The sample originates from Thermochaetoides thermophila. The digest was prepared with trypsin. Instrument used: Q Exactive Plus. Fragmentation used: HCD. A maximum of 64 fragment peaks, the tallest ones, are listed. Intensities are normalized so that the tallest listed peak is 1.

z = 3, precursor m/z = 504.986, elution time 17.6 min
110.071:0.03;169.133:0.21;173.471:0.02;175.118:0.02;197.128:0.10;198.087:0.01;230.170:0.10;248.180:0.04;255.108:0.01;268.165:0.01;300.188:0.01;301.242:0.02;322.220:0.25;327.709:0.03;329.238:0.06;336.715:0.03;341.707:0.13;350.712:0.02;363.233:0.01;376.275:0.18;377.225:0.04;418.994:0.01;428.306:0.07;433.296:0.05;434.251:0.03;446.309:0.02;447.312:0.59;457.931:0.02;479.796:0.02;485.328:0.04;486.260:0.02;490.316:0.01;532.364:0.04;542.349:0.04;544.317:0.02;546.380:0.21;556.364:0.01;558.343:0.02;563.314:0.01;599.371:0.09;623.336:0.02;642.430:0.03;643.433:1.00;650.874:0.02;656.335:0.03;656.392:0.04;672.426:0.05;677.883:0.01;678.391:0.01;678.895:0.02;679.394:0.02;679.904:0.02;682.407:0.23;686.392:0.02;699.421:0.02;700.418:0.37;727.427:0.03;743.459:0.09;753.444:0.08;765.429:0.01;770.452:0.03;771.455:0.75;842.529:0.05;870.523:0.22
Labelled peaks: y1 +K[TMT6plex] at 376.275, y2 +A at 447.312, y3 +V at 546.380, y4 +P at 643.433, y4²⁺ at 322.220, b1 +[TMT6plex]-V at 329.238, b2 +V at 428.306, b3 +G at 485.328, b4 +G at 542.349, b5 +G at 599.371, b6 +T at 700.418, b7 +A at 771.455, b8 +V at 870.523, b6-H2O at 682.407, b7-H2O at 753.444, a1 at 301.242, a6 at 672.426, a7 at 743.459, a8 at 842.529, int VP-CO at 169.133, int VP at 197.128, int AVP at 268.165, tag ion at 230.170
Best match: [TMT6plex]-VVGGGTAVPVAK[TMT6plex], confident, 99%
Modifications: a TMT 6/10/11-plex tag on the N-terminus and a TMT 6/10/11-plex tag on K12
Elemental formula: C63[13C]8H123N15[15N]2O18
Calculated monoisotopic mass: 1511.9441 Da
Share of listed intensity explained: 83%
Species: Chaetomium thermophilum
Neutral mass: 1511.936 Da
Residues the ladder does not order: none